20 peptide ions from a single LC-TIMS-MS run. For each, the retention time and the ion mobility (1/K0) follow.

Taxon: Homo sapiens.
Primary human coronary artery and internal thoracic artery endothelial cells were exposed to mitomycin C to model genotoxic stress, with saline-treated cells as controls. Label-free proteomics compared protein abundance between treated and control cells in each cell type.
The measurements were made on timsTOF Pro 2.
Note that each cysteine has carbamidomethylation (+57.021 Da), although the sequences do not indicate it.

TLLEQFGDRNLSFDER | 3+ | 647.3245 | 42.5 min | 0.849
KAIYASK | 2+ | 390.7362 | 6.3 min | 0.756
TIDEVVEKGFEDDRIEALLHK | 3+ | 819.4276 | 47.8 min | 1.063
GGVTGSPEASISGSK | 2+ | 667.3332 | 12.8 min | 0.942
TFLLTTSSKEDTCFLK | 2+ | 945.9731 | 40.3 min | 1.243
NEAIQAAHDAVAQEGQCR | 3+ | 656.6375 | 16.7 min | 0.940
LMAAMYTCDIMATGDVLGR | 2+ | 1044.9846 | 54.4 min | 1.229
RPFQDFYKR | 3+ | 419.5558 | 15.2 min | 0.733
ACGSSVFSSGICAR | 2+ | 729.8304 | 23.8 min | 1.010
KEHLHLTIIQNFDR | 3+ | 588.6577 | 29.6 min | 0.805
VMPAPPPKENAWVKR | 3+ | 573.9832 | 17.8 min | 0.865
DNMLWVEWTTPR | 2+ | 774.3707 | 54.9 min | 1.038
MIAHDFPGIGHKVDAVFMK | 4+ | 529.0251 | 37.6 min | 0.857
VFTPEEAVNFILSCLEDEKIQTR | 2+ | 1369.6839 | 62.6 min | 1.403
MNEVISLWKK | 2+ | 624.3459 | 32.9 min | 0.957
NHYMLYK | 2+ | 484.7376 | 12.9 min | 0.839
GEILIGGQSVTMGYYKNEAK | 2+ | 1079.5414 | 34.4 min | 1.317
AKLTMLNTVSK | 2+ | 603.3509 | 19.8 min | 0.918
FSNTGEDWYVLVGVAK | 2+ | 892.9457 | 53.4 min | 1.120
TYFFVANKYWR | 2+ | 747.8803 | 40.9 min | 1.080